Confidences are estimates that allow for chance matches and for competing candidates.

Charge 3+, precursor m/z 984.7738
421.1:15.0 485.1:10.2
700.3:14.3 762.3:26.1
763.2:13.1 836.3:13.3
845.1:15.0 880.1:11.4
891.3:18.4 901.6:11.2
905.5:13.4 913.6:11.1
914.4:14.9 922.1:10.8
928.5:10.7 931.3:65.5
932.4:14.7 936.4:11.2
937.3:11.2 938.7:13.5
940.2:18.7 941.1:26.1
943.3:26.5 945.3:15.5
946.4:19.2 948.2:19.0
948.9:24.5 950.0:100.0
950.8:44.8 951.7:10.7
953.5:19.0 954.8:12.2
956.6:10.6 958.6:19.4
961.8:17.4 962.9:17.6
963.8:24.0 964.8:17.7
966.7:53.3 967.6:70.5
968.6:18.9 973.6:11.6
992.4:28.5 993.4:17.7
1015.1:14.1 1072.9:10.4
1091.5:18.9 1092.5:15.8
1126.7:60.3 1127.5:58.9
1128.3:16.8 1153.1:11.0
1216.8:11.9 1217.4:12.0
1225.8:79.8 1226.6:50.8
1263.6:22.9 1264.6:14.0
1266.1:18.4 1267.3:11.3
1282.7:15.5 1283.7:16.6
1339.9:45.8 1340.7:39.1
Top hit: LC[Carbamidomethyl]NNPTPQFGGKDC[Carbamidomethyl]VGDVTENQVC[Carbamidomethyl]NK as its M+1 isotope
Chance of being right: 85%
Other contenders: something unlisted (15%)
Chemical formula: C120H191N37O44S3; Calculated monoisotopic mass: 2950.3008 Da; Matched intensity: 35%; Bonds covered: 10 of 25; Precursor neutral mass: 2951.300 Da (M+1 peak); Residues the ladder does not order: L1-C2, P5-T6, P7-V15, G16-D17, N21-V23, C24-K26
Marked peaks:
y3	421.1
b4-17	485.1
b6	700.3
y6	762.3
y6 iso1	763.2
b15^2	845.1
y7	891.3
b17^2	931.3
y8	992.4
y8 iso1	993.4
y9	1091.5
y9 iso1	1092.5
y20^2	1126.7
b22^2 or y22-18^2	1216.8
y22^2	1225.8
y11	1263.6
y11 iso1	1264.6
b23^2	1266.1
y23^2	1282.7
y24^2	1339.9

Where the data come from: The digesting enzyme was trypsin. Fragmentation used: CID. Low-resolution MS/MS; allow 0.5 m/z on fragment masses.